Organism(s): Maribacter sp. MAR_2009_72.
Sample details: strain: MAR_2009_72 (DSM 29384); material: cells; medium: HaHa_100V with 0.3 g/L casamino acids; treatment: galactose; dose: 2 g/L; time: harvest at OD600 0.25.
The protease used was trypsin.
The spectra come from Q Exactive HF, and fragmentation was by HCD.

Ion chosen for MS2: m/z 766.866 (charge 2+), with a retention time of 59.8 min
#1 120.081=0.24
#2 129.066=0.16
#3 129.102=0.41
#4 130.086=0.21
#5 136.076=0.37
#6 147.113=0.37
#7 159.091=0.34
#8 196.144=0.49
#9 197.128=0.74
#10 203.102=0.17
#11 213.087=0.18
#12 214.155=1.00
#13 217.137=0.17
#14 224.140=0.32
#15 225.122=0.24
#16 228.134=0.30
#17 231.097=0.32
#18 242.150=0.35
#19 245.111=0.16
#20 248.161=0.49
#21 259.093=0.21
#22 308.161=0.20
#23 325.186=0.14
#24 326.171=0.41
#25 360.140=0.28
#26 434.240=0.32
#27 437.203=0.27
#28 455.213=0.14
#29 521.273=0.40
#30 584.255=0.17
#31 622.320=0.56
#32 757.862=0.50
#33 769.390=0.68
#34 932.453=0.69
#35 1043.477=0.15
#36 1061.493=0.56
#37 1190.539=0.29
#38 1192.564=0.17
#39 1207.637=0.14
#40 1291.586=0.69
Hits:
1. QLTEEYFTSWTK 0.99
Explained intensity: 80%
Backbone bonds with an ion: 10 of 11
Precursor neutral mass: 1531.717 Da
Residues the ladder does not order: Q1-L2
Peak labels: 120.081: F immonium; 129.102: y1-H2O; 130.086: y1-NH3; 136.076: Y immonium; 147.113: y1; 159.091: W immonium; 203.102: internal TE-CO; 213.087: internal TE-H2O; 214.155: a2; 224.140: b2-H2O; 225.122: b2-NH3; 231.097: internal TE; 242.150: b2; 248.161: y2; 259.093: internal EE; 325.186: b3-H2O; 326.171: b3-NH3; 360.140: internal TEE; 434.240: y3; 455.213: b4-NH3; 521.273: y4; 584.255: b5-NH3; 622.320: y5; 757.862: p-H2O++; 769.390: y6; 932.453: y7; 1043.477: y8-H2O; 1061.493: y8; 1190.539: y9; 1291.586: y10